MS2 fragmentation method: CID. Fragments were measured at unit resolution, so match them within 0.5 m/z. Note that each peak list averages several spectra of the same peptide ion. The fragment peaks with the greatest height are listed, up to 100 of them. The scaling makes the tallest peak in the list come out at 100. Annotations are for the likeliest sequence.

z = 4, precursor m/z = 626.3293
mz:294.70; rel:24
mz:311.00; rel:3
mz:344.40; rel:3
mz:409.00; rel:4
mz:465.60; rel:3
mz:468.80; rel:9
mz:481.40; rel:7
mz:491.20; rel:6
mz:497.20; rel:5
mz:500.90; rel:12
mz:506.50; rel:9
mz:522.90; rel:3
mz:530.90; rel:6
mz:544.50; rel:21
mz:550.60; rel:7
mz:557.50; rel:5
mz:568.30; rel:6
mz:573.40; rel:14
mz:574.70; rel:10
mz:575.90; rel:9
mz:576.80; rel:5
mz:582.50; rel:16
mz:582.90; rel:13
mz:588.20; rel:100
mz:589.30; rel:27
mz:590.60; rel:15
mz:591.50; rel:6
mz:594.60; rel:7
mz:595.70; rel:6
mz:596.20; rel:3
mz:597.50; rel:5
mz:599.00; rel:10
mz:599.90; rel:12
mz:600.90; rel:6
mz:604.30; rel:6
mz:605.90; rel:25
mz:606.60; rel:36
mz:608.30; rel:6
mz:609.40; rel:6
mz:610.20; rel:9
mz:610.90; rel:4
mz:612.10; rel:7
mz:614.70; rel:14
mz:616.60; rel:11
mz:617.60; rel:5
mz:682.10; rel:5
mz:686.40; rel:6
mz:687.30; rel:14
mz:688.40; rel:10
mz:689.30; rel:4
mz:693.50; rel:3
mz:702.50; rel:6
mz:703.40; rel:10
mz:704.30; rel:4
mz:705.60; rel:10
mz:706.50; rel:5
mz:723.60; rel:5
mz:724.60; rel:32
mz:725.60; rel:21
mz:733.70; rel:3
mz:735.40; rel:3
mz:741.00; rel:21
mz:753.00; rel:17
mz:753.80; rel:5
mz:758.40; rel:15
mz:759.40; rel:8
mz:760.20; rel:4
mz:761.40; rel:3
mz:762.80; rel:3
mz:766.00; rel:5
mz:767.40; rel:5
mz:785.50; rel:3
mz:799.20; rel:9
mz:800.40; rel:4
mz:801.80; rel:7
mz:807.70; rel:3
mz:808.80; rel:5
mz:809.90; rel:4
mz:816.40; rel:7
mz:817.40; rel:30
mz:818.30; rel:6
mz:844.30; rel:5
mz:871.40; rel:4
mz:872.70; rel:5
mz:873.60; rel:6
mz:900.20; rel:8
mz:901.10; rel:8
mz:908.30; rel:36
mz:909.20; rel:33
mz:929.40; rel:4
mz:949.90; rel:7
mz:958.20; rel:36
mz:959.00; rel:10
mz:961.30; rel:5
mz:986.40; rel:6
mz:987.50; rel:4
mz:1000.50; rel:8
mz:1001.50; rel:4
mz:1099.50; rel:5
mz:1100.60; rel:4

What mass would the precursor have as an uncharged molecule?
First m/z − 1.00728, then × 4: 2501.288 Da.

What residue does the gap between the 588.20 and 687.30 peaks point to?
A residue mass of 99.07, that of valine (V), matches the observed gap of 99.10.

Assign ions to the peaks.
491.20 y4; 588.20 y5; 294.70 y5²⁺; 687.30 y6; 758.40 y7; 871.40 y8; 986.40 y9; 614.70 y11²⁺; 753.00 y20³⁺; 703.40 b6; 468.80 b12³⁺; 506.50 b13³⁺; 582.50 b15³⁺; 908.30 b16²⁺; 958.20 b17²⁺; 704.30 b6+i; 759.40 y7+i; 987.50 y9+i

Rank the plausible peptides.
VM(ox)DNLNLPKPHQIDIAVPANMR, probability 0.99

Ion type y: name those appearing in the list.
y4, y5, y6, y7, y8, y9, y11 and y20.

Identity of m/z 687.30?
Ion: y6. m/z: 687.30. Corresponds to the last 6 residues (VPANMR), charge 1+.

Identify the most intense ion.
m/z 588.20 is identified as y5, representing the last 5 residues (PANMR), charge 1+.